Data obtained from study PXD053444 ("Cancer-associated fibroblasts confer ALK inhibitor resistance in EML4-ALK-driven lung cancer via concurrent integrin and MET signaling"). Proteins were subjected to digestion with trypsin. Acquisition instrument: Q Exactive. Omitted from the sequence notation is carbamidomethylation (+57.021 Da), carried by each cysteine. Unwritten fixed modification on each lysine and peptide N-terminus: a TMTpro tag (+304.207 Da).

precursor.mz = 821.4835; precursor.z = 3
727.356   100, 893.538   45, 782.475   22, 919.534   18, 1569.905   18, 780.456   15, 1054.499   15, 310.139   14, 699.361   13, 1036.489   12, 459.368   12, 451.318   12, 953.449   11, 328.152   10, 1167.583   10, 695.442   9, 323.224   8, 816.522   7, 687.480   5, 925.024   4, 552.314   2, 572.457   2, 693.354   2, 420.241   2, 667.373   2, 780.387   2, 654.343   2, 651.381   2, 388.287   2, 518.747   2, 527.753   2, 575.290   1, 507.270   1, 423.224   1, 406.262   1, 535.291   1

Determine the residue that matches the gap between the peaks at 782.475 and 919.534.
The distance between the peaks is 137.059, which fits the residue mass of histidine (H), 137.059.

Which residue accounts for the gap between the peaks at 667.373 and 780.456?
gap=113.083; residue=leucine or isoleucine (L/I); residue mass=113.084

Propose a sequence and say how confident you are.
TFNLIPAVGLNVHSMLK
P(correct): 0.99

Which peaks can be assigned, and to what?
b1 406.262, y1 451.318, int(PAVGLN) 552.314, b3 667.373, y3 695.442, b4 780.456, y4 782.475, b5 893.538, y5 919.534, y12 1569.905

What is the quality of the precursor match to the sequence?
The calculated m/z is 821.4865, so the error is -3.6 ppm.

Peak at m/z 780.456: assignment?
m/z 780.456 is due to b4, that is, the first 4 residues (TFNL), charge 1+.

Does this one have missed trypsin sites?
There are none.

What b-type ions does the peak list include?
b1, b3, b4 and b5.